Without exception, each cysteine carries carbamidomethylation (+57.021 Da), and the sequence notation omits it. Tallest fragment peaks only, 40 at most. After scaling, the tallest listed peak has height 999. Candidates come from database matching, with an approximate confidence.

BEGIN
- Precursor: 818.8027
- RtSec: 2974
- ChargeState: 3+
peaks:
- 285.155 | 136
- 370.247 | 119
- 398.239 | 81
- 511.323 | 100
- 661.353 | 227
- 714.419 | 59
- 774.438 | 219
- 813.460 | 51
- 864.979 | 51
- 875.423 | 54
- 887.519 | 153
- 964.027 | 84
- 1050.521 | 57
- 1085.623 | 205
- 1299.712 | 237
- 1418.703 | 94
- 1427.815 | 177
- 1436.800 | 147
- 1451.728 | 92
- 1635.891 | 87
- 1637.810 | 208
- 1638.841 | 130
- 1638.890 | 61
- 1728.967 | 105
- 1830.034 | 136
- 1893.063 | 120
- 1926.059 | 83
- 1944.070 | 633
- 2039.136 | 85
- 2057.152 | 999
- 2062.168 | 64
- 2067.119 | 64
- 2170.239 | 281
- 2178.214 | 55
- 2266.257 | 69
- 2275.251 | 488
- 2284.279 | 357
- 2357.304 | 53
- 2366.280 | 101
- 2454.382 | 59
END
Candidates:
1. VANIINTSTLKPDSILIGENTLK (confidence 99%)
Chemical formula: C108H188N28O36
Monoisotopic mass: 2453.3741 Da
Matched intensity: 74%
Bond coverage: 12 of 22
Taxon: Chryseobacterium nematophagum
Fragment ions: 285.155: b3 | 370.247: a4 | 398.239: b4 | 511.323: b5 | 661.353: y6 | 714.419: y13^2+ | 774.438: y7 | 813.460: b8 | 864.979: y16^2+ | 887.519: y8 | 964.027: y18-NH3^2+ | 1085.623: y20^2+ | 1299.712: y12 | 1427.815: y13 | 1436.800: b14-H2O | 1728.967: y16 | 1830.034: y17 | 1926.059: y18-H2O | 1944.070: y18 | 2039.136: y19-H2O | 2057.152: y19 | 2170.239: y20 | 2266.257: y21-H2O | 2284.279: y21 | 2454.382: p

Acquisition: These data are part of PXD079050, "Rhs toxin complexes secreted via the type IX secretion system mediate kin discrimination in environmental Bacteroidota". The specimen is from Chryseobacterium nematophagum. Conditions of this sample: material: culture supernatant (secreted proteins); time: overnight culture; extract: TCA precipitation. For digestion, trypsin was used. Data acquired on timsTOF HT.